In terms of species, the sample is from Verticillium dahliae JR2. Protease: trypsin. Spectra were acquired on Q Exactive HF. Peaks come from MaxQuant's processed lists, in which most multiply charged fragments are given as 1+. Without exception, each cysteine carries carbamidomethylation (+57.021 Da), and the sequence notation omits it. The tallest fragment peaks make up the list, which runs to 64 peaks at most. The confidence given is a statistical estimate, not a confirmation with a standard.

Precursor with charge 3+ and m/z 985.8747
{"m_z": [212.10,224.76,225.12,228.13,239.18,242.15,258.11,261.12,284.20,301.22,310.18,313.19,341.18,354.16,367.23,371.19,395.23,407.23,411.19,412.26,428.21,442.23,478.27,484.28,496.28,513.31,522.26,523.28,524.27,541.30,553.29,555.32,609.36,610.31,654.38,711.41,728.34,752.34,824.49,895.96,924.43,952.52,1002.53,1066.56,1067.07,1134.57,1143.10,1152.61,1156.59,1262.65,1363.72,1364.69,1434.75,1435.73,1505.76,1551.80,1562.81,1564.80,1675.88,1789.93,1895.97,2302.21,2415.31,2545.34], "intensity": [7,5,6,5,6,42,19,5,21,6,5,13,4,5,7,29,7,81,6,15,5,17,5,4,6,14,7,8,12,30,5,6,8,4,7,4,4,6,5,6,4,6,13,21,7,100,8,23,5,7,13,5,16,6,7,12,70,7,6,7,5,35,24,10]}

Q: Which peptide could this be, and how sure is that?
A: VALQELGIQTLNIGAATKPITATEDPYK, probability 99%

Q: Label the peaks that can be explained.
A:
y10	1134.57
y3	407.23
y15	1562.81
internal-LQ	242.15
y22	2302.21
b5	541.30
internal-LQE	371.19
y23	2415.31
b3	284.20
y20(2+)	1066.56
internal-QE	258.11
internal-ALQE	442.23
y13	1434.75
b4	412.26
a5	513.31
internal-ALQ	313.19
y19(2+)	1002.53
y12	1363.72
b5-NH3	524.27
y22-NH3(2+)	1143.10
b5-H2O	523.28
y17	1789.93
y14	1505.76
b4-NH3	395.23
y11	1262.65
y4	522.26
b6	654.38
y16	1675.88
y6	752.34
internal-PY	261.12
internal-LN	228.13
y2	310.18
internal-QELG	428.21
b8	824.49
b7	711.41
y8	924.43
internal-LQEL	484.28

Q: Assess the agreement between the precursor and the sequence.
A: That is an error of +2.0 ppm, since the calculated m/z is 985.8728.

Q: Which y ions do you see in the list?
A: y2, y3, y4, y6, y8, y10, y11, y12, y13, y14, y15, y16, y17, y19, y20, y22 and y23.